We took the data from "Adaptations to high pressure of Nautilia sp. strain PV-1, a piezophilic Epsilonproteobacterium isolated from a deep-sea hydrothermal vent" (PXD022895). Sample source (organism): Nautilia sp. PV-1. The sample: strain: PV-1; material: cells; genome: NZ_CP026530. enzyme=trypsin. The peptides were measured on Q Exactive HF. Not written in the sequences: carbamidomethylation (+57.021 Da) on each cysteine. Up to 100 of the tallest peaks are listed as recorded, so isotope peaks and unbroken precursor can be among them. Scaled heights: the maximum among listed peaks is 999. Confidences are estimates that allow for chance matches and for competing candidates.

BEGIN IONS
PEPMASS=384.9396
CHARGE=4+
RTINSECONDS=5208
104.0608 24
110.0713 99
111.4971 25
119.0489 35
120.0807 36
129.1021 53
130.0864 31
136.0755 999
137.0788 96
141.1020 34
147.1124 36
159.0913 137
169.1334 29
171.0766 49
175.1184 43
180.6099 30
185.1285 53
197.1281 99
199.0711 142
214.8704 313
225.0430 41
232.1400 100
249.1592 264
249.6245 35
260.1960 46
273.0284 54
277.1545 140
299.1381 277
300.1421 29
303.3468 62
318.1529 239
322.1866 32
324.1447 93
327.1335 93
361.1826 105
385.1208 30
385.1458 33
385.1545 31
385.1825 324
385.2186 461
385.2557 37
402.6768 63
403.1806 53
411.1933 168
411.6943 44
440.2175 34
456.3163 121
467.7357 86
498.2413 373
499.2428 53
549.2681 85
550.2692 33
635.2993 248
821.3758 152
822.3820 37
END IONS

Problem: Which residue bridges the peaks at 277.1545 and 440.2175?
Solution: The residue mass of tyrosine (Y) is 163.0633, which matches the gap of 163.0630.

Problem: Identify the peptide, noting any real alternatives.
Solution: LYYYLWHHEGR - 99%

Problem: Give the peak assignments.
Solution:
110.0713	immonium H
136.0755	immonium Y
137.0788	immonium Y 13C
159.0913	immonium W
175.1184	y1
232.1400	y2
249.1592	a2
249.6245	y4²⁺
277.1545	b2
299.1381	int. YY-CO
300.1421	int. YY-CO 13C
318.1529	y5²⁺
324.1447	int. WH
327.1335	int. YY
361.1826	y3
402.6768	y6-NH3²⁺
403.1806	y6-NH3²⁺ 13C
411.1933	y6²⁺
411.6943	y6²⁺ 13C
440.2175	b3
467.7357	y7²⁺
498.2413	y4
499.2428	y4 13C
549.2681	y8²⁺
635.2993	y5
821.3758	y6
822.3820	y6 13C

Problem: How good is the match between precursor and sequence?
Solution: Calculated m/z 384.9400 implies an error of -1.1 ppm.

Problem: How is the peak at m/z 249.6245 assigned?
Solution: m/z 249.6245 corresponds to y4²⁺, i.e. the last 4 residues (HEGR), charge 2+.

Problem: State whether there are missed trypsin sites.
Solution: Missed cleavages: none.

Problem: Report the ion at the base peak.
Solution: The ion immonium Y gives the peak at m/z 136.0755; it corresponds to the immonium ion of tyrosine.